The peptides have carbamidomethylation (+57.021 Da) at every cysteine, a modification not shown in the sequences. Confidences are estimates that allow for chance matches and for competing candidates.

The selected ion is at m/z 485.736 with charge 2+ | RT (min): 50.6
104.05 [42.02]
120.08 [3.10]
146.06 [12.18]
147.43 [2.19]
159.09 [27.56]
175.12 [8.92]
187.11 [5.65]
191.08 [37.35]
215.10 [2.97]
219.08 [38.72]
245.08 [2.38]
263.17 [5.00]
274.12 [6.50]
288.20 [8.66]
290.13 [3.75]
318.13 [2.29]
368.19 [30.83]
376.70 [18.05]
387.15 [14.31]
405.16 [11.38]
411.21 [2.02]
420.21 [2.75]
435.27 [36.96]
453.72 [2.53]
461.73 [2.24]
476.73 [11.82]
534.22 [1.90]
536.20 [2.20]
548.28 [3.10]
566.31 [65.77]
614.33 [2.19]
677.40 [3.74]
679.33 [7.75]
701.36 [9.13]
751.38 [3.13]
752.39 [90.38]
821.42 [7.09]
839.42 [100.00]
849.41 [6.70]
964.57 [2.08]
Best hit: MSWMFLR, probability 0.99
Modifications: none | Chemical formula: C45H67N11O9S2 | Cleavages seen: 6 of 6 | Observed mass: 969.457 Da | Order not fixed by the main ion series: none
Fragment matches:
ion	m/z
y1 +R	175.12
y2 +L	288.20
y3 +F	435.27
y4 +M	566.31
y5 +W	752.39
y5(2+)	376.70
y6 +S	839.42
y6(2+)	420.21
b2 +MS	219.08
b3 +W	405.16
b4 +M	536.20
y5-NH3(2+)	368.19
y6-H2O	821.42
y6-H2O(2+)	411.21
b3-H2O	387.15
a2	191.08
precursor-H2O(2+)	476.73
internal-SW	274.12
internal-WM-CO	290.13
internal-WM	318.13
immonium M	104.05
immonium F	120.08
immonium W	159.09

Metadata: Method used for fragmentation: HCD. The sample consists of synthetic peptides.